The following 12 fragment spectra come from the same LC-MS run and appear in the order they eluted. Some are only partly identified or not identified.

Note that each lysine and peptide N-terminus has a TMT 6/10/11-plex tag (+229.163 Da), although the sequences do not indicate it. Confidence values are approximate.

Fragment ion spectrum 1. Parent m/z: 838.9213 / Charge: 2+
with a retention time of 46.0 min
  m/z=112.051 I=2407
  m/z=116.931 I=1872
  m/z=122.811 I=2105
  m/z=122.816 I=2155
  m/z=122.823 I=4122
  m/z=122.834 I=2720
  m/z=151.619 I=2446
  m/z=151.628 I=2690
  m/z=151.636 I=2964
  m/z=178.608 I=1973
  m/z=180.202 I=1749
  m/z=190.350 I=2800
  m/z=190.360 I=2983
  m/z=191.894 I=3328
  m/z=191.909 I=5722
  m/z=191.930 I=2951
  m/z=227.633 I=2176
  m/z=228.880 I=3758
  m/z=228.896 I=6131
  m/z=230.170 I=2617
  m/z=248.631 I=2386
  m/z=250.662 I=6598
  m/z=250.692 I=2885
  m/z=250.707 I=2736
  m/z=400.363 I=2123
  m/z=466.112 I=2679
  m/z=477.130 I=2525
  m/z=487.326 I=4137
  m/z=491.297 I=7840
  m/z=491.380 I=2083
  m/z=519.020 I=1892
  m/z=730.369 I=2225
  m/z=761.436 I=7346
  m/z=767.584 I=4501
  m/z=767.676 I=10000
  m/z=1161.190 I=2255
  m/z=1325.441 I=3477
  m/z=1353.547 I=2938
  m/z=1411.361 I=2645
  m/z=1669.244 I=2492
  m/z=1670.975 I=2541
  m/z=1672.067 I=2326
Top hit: not identified
Measured neutral mass: 1675.828 Da

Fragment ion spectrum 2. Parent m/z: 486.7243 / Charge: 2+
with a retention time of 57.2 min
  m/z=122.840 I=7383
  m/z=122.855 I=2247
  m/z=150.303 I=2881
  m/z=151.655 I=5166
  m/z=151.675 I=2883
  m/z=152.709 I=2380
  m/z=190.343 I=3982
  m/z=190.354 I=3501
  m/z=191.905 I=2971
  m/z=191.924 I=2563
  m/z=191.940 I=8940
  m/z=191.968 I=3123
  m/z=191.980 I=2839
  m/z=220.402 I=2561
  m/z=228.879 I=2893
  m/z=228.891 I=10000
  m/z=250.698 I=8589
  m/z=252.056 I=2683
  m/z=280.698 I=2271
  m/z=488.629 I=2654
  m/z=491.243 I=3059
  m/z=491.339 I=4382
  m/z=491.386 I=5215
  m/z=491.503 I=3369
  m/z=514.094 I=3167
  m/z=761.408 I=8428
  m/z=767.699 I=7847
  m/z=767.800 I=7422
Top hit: no reliable match
Measured neutral mass: 971.434 Da

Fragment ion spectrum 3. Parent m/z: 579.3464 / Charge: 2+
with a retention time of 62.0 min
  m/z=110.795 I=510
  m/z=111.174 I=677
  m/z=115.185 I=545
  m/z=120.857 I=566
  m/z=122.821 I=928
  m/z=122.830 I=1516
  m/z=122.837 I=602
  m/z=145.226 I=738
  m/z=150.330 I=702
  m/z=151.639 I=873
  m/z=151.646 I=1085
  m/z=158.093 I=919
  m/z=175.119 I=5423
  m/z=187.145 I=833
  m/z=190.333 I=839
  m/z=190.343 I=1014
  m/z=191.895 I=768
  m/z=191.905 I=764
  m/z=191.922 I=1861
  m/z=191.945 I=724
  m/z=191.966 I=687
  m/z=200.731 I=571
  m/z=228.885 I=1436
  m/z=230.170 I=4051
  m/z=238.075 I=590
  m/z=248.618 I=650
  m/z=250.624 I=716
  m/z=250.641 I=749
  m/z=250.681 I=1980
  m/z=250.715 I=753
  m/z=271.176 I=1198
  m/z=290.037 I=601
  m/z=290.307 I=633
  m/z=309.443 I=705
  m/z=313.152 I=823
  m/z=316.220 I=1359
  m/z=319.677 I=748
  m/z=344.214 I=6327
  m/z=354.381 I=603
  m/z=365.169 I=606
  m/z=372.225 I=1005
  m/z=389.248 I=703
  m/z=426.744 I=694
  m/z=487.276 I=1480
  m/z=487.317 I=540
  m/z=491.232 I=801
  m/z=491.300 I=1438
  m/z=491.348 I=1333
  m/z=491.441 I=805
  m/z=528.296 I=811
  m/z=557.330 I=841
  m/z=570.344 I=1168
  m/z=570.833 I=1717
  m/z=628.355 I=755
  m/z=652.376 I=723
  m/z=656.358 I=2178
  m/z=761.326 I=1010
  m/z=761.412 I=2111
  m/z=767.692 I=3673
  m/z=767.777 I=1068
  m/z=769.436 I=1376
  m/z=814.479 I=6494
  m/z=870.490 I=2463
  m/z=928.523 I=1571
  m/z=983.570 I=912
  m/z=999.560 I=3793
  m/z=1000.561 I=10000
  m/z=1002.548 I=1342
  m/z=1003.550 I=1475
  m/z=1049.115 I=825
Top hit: NPSQLTLR
Estimated confidence: moderate, 70%
Other candidates: anything else (very weak, 30%)
Measured neutral mass: 1156.678 Da
What each peak is: {"y1-NH3": 158.093, "y1": 175.119, "intact tag": 230.170, "y2-NH3": 271.176, "internal PSQ": 313.152, "a1": 316.220, "b1": 344.214, "y3-NH3": 372.225, "y3": 389.248, "b3": 528.296, "parent-H2O^2+": 570.344, "parent-NH3^2+": 570.833, "b4": 656.358, "b5": 769.436, "y7": 814.479, "b6": 870.490, "b7": 983.570}

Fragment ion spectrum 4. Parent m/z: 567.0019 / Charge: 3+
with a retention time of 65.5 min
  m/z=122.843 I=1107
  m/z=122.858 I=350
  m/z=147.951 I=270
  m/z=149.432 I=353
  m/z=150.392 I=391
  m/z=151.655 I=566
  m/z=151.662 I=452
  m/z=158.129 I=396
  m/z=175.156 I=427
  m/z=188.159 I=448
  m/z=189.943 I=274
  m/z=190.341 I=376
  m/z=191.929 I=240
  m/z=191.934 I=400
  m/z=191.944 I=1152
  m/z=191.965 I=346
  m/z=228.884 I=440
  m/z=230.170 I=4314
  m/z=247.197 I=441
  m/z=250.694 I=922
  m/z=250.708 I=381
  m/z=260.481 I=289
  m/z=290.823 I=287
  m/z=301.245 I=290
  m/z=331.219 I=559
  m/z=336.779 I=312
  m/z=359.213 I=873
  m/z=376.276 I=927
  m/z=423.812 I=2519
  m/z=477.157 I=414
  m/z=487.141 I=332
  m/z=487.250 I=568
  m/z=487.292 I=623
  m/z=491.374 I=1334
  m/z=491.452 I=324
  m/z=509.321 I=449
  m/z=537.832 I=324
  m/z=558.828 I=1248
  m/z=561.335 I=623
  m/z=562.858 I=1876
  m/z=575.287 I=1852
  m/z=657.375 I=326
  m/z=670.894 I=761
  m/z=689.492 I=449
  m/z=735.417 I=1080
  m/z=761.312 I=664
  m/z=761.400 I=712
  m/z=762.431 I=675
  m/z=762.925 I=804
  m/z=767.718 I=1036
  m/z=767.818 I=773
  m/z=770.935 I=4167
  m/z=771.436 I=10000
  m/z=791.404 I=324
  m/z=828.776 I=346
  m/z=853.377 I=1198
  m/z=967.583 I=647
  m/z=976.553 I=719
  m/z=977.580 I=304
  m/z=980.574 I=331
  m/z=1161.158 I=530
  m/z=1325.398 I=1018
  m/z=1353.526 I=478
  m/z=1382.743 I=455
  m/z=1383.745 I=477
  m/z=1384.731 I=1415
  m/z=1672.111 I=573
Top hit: ETDYDKLK
Estimated confidence: very weak, 30%
Other candidates: anything else (moderate, 70%)
Measured neutral mass: 1697.984 Da
What each peak is: {"intact tag": 230.170, "a1": 331.219, "b1": 359.213, "y1": 376.276, "y3^2+": 423.812, "y5^2+": 562.858, "b3": 575.287, "y7^2+": 670.894, "b5": 853.377}

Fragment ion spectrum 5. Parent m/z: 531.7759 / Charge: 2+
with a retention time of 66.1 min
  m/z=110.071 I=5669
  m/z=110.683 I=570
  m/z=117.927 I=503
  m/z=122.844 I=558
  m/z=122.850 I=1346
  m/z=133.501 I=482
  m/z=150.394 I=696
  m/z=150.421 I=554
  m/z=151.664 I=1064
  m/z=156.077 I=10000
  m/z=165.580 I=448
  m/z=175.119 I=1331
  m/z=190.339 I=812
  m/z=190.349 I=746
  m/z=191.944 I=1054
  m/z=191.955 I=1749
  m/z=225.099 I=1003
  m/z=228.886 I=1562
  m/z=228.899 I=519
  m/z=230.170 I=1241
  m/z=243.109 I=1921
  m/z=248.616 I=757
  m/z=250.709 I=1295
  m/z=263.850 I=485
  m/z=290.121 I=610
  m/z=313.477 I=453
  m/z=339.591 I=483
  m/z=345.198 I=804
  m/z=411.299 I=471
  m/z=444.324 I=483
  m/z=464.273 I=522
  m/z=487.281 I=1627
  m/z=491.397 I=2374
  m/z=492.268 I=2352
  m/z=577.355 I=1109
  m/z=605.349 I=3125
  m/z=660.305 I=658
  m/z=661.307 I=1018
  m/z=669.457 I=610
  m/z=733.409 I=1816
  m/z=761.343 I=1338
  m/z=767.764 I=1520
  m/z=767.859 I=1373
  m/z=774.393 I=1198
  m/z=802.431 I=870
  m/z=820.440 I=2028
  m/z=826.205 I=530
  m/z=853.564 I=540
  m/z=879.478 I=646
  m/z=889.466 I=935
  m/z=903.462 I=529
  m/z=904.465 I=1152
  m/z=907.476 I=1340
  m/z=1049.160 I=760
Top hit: DFLQSSH
Estimated confidence: moderate, 80%
Other candidates: anything else (very weak, 20%)
Measured neutral mass: 1061.537 Da
What each peak is: {"H immonium": 110.071, "y1": 156.077, "y2-H2O": 225.099, "intact tag": 230.170, "y2": 243.109, "b1": 345.198, "a2": 464.273, "b2": 492.268, "a3": 577.355, "b3": 605.349, "b4": 733.409, "b5-H2O": 802.431, "b5": 820.440, "a6": 879.478, "b6-H2O": 889.466, "b6": 907.476}

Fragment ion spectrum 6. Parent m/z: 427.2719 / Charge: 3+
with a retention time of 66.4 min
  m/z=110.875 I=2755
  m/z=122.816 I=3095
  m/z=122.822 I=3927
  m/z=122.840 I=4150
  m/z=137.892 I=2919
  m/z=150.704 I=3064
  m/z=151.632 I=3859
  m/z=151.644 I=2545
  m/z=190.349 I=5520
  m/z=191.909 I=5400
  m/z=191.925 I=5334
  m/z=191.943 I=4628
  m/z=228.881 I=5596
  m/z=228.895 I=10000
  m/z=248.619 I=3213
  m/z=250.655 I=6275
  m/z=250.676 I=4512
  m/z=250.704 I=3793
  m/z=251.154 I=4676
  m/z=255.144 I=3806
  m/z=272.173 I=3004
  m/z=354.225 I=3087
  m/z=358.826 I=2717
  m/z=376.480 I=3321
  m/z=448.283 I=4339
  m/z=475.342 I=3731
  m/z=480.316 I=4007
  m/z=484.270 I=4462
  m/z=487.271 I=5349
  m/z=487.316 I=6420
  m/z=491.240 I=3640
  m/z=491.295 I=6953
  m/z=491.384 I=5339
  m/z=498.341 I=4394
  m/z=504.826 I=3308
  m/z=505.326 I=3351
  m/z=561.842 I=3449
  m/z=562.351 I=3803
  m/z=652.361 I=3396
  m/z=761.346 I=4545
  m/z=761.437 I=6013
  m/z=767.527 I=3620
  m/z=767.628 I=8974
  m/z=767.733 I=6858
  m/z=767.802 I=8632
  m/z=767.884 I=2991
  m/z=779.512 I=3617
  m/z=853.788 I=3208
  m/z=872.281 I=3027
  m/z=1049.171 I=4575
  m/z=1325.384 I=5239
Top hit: DRPAIIIPR
Estimated confidence: weak, 45%
Other candidates: anything else (weak, 55%)
Measured neutral mass: 1278.794 Da
What each peak is: {"b2^2+": 251.154, "y2-NH3": 255.144, "y2": 272.173, "b6^2+": 448.283, "b2-NH3": 484.270, "y4": 498.341, "b7^2+": 504.826, "b7^2+ iso1": 505.326, "b4-NH3": 652.361, "y7": 779.512}

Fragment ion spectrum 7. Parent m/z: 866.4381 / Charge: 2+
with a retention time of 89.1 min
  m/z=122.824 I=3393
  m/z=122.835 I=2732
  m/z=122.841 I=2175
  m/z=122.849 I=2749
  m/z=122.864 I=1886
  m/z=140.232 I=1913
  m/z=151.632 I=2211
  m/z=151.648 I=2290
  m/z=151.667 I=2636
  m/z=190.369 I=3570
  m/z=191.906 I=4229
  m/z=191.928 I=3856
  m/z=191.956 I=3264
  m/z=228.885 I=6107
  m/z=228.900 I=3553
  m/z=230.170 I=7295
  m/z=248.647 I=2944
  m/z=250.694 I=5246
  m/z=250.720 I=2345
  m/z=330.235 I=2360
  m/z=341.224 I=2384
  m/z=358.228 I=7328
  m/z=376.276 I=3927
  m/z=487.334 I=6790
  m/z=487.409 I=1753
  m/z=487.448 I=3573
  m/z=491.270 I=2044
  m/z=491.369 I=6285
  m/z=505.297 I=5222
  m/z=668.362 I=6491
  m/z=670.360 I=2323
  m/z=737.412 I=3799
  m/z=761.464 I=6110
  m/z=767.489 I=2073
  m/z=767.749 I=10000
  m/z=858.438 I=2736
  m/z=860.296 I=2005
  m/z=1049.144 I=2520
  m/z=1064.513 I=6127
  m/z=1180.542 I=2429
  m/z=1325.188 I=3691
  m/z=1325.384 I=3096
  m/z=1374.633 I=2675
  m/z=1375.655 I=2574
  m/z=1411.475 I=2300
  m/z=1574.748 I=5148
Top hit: QFYPDDETMK
Estimated confidence: moderate, 65%
Other candidates: anything else (very weak, 35%)
Measured neutral mass: 1730.862 Da
What each peak is: {"intact tag": 230.170, "a1": 330.235, "b1": 358.228, "y1": 376.276, "b2": 505.297, "b3": 668.362, "y4": 737.412, "y7": 1064.513, "y9": 1374.633}

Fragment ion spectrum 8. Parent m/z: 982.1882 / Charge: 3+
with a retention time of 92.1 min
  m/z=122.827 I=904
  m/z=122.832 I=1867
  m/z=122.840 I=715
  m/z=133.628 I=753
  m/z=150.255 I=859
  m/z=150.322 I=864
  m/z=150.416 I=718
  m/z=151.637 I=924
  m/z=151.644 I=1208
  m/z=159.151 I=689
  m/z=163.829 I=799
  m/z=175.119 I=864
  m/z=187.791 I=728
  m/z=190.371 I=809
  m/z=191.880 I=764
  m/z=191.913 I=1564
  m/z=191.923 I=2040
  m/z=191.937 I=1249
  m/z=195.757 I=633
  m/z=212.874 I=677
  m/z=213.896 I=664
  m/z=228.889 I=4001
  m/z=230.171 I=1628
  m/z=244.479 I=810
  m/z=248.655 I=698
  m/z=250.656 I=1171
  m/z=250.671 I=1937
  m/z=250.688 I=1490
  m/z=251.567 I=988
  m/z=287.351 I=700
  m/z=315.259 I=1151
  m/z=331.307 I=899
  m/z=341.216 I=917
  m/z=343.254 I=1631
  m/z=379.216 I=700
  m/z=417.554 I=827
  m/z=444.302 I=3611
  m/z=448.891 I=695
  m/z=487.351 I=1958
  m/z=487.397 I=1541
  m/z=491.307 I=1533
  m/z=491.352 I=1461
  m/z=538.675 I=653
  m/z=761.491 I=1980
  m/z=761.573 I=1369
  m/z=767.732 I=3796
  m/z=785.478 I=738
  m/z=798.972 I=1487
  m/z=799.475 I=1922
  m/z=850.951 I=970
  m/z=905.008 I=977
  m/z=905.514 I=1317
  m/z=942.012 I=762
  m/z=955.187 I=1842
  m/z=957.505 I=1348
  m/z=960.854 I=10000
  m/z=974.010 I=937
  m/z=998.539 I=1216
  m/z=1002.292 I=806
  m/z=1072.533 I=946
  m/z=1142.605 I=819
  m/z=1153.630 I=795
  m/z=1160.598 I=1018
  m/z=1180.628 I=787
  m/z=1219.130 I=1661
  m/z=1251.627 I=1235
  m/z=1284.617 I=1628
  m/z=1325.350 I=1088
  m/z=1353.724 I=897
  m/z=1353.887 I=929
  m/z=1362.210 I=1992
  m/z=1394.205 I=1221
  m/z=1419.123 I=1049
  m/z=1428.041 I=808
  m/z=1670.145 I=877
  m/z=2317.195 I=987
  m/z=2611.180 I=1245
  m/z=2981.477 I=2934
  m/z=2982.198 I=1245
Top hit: LTPAAEADIAGKPDDATTNM[+15.9949]GAIAR
Estimated confidence: moderate, 75%
Other candidates: anything else (very weak, 25%)
Measured neutral mass: 2943.543 Da
What each peak is: {"y1": 175.119, "intact tag": 230.171, "a1": 315.259, "b1": 343.254, "b2": 444.302, "b12^2+": 798.972, "b12^2+ iso1": 799.475, "b14^2+": 905.008, "b14^2+ iso1": 905.514, "y17-CH4SO^2+": 942.012, "y10-CH4SO": 957.505, "parent-CH4SO^3+": 960.854, "y17^2+": 974.010, "b8": 998.539, "y11-CH4SO": 1072.533, "y13-CH4SO": 1284.617}

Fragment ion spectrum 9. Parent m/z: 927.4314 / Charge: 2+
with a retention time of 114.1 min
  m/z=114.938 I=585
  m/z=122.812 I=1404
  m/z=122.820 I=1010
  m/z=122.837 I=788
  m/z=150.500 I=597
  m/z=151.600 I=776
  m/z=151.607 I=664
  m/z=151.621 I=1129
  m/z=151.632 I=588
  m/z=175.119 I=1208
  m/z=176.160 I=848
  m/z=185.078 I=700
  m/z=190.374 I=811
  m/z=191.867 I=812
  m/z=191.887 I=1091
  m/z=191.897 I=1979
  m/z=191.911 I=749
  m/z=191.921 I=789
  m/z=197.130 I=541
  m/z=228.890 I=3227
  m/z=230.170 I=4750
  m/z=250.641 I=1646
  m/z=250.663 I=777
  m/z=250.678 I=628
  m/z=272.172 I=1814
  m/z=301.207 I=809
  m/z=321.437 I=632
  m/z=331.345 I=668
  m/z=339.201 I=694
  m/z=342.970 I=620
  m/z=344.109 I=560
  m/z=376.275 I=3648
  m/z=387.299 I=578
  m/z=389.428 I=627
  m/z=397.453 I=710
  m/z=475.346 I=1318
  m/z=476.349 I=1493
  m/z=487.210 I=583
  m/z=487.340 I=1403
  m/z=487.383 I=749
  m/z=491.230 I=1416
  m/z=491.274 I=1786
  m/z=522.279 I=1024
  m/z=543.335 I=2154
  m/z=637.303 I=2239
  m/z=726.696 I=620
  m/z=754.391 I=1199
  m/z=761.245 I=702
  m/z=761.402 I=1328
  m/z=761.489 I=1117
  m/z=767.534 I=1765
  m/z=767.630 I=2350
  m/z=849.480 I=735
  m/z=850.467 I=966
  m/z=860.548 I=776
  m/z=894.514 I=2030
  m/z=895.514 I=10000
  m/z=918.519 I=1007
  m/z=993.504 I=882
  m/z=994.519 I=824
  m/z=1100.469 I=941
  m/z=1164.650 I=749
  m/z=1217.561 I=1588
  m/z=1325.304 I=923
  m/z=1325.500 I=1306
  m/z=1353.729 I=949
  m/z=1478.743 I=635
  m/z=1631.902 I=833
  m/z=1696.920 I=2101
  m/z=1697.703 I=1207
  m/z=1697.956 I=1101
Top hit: YEDYQGDMFTLSR
Estimated confidence: weak, 50%
Other candidates: anything else (weak, 50%)
Measured neutral mass: 1852.848 Da
What each peak is: {"y1": 175.119, "intact tag": 230.170, "b2": 522.279, "b3": 637.303, "y6": 754.391, "b7": 1100.469, "y10": 1217.561}

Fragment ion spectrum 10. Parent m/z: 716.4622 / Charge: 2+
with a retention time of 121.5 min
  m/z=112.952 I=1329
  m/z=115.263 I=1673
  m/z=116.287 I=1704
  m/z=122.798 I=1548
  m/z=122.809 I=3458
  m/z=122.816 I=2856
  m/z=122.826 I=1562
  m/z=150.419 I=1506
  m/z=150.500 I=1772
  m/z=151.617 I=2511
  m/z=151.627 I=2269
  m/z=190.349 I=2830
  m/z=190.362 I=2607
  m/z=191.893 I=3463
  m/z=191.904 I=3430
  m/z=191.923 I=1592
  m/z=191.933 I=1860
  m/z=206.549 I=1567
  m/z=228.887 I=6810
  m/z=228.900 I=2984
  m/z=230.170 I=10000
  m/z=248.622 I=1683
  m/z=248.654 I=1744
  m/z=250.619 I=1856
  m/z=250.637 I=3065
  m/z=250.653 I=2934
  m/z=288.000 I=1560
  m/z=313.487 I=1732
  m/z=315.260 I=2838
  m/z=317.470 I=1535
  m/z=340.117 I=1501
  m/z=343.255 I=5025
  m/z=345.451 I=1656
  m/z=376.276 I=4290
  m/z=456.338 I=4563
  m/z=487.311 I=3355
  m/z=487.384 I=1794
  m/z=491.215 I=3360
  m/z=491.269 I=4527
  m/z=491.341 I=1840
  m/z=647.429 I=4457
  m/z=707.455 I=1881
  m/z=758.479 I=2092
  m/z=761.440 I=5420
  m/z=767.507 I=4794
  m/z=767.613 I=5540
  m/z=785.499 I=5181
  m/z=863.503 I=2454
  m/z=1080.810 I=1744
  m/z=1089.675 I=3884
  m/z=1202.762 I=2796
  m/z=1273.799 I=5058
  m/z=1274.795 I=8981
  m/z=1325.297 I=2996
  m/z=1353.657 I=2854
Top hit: ILLTDTGIK
Estimated confidence: moderate, 70%
Other candidates: anything else (very weak, 30%)
Measured neutral mass: 1430.910 Da
What each peak is: {"intact tag": 230.170, "a1": 315.260, "b1": 343.255, "y1": 376.276, "b2": 456.338, "y4": 647.429, "parent-H2O^2+": 707.455, "b5": 785.499, "y6": 863.503, "y8": 1089.675}

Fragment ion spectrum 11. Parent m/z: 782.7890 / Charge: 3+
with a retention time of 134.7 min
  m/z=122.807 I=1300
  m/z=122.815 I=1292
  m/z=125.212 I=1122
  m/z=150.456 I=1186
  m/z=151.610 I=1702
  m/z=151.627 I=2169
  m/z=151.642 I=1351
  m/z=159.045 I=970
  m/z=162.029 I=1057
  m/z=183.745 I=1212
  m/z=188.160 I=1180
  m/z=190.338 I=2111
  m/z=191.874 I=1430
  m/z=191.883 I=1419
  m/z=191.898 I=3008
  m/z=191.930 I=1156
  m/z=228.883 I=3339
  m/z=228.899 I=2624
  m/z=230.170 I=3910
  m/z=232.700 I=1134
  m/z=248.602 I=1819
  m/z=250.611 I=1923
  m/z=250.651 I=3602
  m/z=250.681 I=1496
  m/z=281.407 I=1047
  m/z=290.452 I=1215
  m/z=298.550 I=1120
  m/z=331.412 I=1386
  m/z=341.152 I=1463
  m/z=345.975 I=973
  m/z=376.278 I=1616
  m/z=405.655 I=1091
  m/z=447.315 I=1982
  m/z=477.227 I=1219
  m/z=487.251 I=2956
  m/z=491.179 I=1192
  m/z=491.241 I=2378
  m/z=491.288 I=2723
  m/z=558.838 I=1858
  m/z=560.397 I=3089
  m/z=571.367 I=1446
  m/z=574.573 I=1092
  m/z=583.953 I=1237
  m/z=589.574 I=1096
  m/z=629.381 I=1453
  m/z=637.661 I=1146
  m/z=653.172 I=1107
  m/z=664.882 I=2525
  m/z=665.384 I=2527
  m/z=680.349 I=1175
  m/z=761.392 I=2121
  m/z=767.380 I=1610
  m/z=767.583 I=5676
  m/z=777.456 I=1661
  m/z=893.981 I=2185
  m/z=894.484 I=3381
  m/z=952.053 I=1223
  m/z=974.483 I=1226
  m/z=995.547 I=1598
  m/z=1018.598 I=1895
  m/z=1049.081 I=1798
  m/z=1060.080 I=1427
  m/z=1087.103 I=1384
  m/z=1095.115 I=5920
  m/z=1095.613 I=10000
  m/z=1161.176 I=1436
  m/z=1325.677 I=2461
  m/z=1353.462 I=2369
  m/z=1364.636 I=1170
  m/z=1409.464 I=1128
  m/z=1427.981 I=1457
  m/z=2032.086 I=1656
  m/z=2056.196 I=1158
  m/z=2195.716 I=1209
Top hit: SQALFALRPDLTEDLAK
Estimated confidence: moderate, 80%
Other candidates: anything else (very weak, 20%)
Measured neutral mass: 2345.345 Da
What each peak is: {"intact tag": 230.170, "y1": 376.278, "y2": 447.315, "b8^2+": 558.838, "y3": 560.397, "b4": 629.381, "b10^2+": 664.882, "b10^2+ iso1": 665.384, "b14^2+": 893.981, "b14^2+ iso1": 894.484, "y7": 1018.598}

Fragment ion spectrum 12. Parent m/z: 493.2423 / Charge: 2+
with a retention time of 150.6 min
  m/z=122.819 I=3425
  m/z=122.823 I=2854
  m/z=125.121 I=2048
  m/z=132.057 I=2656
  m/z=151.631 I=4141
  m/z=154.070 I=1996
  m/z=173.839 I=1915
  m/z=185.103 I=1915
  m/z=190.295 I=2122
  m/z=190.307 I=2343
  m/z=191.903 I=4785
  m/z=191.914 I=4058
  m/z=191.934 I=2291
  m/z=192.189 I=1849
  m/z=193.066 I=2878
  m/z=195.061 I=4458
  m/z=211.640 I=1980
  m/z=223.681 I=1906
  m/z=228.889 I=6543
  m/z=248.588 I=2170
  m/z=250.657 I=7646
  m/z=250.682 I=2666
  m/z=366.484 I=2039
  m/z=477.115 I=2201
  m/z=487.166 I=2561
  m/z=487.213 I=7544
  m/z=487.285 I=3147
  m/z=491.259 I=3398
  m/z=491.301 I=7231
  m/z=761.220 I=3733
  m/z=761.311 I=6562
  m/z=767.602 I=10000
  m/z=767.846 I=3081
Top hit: unknown
Measured neutral mass: 984.470 Da

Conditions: Source organism: Lacticaseibacillus rhamnosus. Experimental condition: strain: BS-Pro-8 (KCTC 15876BP); material: bacterial vesicles (extracellular vesicles and cell-derived vesicles, pooled); method: TMT 6-plex, nano-LC C18, Orbitrap Exploris 480; tmt channels: extracellular vesicles and cell-derived vesicles. The protease used was trypsin. The method of fragmentation was HCD.